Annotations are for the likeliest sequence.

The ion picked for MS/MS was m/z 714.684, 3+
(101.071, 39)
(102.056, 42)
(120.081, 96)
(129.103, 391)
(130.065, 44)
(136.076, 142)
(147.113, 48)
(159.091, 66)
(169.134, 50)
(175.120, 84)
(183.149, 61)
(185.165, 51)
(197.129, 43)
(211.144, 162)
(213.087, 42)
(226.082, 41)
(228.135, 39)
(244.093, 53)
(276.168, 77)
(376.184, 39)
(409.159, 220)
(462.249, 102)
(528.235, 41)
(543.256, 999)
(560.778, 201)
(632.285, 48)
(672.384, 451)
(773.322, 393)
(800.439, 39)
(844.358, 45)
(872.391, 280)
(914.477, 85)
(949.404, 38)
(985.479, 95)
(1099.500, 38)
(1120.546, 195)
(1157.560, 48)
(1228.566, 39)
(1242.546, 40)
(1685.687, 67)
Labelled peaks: y5 at 672.384, b6 at 773.322, b7 at 872.391, y3 at 462.249, b8 at 985.479, y7 at 914.477, y1 at 175.120, y2 at 276.168, immonium W at 159.091, y9 at 1157.560, immonium E at 102.056, y6 at 800.439, b10 at 1228.566, immonium Q at 101.071, b9 at 1099.500
Peptide: RGEEWDVLNENQPIWTR, 99%
Calculated mass: 2141.0290 Da; Bond coverage: 10 of 16; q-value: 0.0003; Source protein: Lipophosphoglycan biosynthetic protein, putative (Tb03.28C22.1060, Q57W94); Organism: Trypanosoma brucei; Neutral mass: 2141.030 Da; Order not shown by the fragments: R1-D6, P13-I14

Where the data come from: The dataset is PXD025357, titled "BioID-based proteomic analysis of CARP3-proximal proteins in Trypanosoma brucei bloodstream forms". Taxonomy: Trypanosoma brucei. Conditions of this sample: material: cells; time: bloodstream form. The peptides result from digestion with trypsin. MS used: Q Exactive. Fragments with a clear isotope pattern were recalculated as singly charged ions.